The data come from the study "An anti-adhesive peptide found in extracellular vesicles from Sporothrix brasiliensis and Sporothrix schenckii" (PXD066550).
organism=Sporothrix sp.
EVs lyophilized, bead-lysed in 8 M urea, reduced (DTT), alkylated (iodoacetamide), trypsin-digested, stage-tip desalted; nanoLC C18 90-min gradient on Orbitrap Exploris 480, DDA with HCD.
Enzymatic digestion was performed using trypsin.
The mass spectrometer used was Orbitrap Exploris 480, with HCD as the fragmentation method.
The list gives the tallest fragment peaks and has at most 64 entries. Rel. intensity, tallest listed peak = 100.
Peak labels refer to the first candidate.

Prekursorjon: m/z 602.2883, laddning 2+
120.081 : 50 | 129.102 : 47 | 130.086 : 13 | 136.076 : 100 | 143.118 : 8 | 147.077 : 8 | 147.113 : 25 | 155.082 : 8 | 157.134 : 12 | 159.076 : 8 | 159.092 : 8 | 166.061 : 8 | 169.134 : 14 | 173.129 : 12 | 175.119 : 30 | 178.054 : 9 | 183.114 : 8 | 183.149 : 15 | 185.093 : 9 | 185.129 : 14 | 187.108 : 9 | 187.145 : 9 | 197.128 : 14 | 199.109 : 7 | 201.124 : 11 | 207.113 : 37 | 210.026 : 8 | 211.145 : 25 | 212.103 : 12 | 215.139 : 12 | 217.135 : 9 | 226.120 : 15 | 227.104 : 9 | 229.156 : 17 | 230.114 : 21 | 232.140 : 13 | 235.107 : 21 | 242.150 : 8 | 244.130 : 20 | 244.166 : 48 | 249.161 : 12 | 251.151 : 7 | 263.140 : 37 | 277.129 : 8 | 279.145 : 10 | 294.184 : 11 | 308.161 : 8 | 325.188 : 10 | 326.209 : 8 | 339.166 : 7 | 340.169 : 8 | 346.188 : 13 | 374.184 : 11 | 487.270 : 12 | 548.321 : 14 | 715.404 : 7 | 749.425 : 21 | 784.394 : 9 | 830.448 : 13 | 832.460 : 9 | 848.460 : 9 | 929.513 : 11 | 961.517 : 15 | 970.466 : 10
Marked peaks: y1 = 147.113 | y2 = 294.184 | b2 = 235.107 | y1-18 = 129.102 | y1-17 = 130.086 | a2 = 207.113 | Imm-F = 120.081 | Imm-Y = 136.076
Candidate peptides:
#1 YAADNDLFFK | 0.90
PTMs: none | Theoretical neutral mass: 1202.5608 Da | Precursor error: +1.0 ppm | Measured neutral mass: 1202.562 Da | Order taken from the database: Y1-A2, A3-F8